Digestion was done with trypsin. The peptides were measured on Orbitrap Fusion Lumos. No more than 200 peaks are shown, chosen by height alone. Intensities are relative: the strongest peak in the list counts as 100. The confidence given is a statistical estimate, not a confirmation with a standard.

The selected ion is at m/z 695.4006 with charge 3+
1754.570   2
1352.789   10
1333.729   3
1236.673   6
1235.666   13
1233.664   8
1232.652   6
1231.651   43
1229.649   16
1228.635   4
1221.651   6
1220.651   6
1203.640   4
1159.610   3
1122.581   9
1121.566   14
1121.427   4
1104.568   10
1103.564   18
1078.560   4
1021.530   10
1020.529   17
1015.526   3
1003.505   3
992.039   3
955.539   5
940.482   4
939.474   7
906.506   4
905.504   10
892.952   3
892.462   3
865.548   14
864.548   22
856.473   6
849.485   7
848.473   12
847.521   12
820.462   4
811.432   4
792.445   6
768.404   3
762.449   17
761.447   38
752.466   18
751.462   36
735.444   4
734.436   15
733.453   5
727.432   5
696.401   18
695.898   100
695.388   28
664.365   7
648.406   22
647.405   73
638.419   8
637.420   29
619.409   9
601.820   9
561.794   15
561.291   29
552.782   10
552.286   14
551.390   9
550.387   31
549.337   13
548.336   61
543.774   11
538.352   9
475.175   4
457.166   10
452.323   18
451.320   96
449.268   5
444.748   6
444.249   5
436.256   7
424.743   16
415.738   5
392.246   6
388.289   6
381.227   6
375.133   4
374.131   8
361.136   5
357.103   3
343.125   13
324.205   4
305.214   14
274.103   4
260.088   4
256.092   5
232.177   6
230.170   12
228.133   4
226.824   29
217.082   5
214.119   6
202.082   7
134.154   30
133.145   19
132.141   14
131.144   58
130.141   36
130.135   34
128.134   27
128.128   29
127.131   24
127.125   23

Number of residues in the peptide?
Residue count: 15.

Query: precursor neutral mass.
From (m/z − 1.00728) × 3 we get 2083.180 Da.

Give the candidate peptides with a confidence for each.
#1 [TMTpro]-SGVVNSGDTVLNSVK[TMTpro], probability 99%

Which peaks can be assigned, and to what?
- 127.125: reporter ion
- 127.131: reporter ion
- 128.128: reporter ion
- 128.134: reporter ion
- 130.135: reporter ion
- 130.141: reporter ion
- 131.144: reporter ion
- 132.141: reporter ion
- 133.145: reporter ion
- 134.154: reporter ion
- 202.082: internal-NS
- 214.119: internal-VN
- 217.082: internal-DT
- 228.133: internal-LN
- 256.092: internal-GDT-H2O
- 260.088: internal-SGD
- 274.103: internal-GDT
- 305.214: whole tag
- 361.136: internal-SGDT
- 374.131: internal-NSGD
- 375.133: internal-NSGD 13C
- 392.246: b1
- 449.268: b2
- 451.320: y1
- 452.323: y1 13C
- 548.336: b3
- 549.337: b3 13C
- 550.387: y2
- 551.390: y2 13C
- 619.409: y3-H2O
- 637.420: y3
- 638.419: y3 13C
- 647.405: b4
- 648.406: b4 13C
- 733.453: y4-H2O
- 734.436: y4-NH3
- 735.444: y4-NH3 13C
- 751.462: y4
- 752.466: y4 13C
- 761.447: b5
- 762.449: b5 13C
- 847.521: y5-NH3
- 848.473: b6
- 864.548: y5
- 865.548: y5 13C
- 905.504: b7
- 906.506: b7 13C
- 1003.505: b8-NH3
- 1020.529: b8
- 1021.530: b8 13C
- 1103.564: b9-H2O
- 1104.568: b9-H2O 13C
- 1121.566: b9
- 1220.651: b10
- 1221.651: b10 13C
- 1333.729: b11

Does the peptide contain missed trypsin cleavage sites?
There are none.